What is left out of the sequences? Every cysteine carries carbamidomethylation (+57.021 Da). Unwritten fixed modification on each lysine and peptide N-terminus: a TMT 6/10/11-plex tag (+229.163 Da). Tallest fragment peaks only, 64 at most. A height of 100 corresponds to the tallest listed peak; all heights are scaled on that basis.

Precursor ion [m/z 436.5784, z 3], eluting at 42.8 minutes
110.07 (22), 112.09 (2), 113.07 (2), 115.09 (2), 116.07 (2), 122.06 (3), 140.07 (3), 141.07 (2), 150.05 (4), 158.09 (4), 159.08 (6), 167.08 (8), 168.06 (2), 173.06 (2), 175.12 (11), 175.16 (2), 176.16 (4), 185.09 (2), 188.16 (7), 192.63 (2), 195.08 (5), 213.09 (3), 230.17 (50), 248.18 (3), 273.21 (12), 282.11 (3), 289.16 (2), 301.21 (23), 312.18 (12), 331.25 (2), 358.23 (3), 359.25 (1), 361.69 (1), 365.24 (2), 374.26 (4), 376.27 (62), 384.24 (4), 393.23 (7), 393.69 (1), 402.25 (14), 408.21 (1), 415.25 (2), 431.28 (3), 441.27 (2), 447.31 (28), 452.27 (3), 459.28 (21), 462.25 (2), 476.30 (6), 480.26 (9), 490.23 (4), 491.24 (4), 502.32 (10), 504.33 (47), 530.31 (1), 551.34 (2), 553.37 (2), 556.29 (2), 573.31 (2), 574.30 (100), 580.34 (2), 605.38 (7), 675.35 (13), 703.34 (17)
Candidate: ATGDETGAK - almost certain, 99%
Modifications: only the fixed ones | Theoretical neutral mass: 1306.7134 Da | Precursor error: -0.1 ppm | Explained intensity: 71% | Bond coverage: 8 of 8 | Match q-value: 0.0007 | Taxon: Homo sapiens | Measured neutral mass: 1306.713 Da
Marked peaks: b4 at 574.30, y1 at 376.27, whole tag at 230.17, y3 at 504.33, y2 at 447.31, b1 at 301.21, b3 at 459.28, b5 at 703.34, b2 at 402.25, a5 at 675.35, a1 at 273.21, y4 at 605.38, internal-TG at 159.08, a2 at 374.26, b2-H2O at 384.24, a3 at 431.28, internal-TG-H2O at 141.07, b4-H2O at 556.29, b3-H2O at 441.27, internal-GD at 173.06, y1-NH3 at 359.25

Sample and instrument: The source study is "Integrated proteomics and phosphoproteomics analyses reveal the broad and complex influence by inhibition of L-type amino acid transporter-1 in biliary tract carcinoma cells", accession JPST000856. Organism: Homo sapiens. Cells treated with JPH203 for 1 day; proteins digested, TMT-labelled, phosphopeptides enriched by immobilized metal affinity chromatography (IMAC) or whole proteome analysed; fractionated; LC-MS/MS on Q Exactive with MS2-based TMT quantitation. Sample conditions: strain: KKU-213; material: biliary tract cancer cells; extract: whole proteome. Digestion: trypsin. Which instrument? Q Exactive.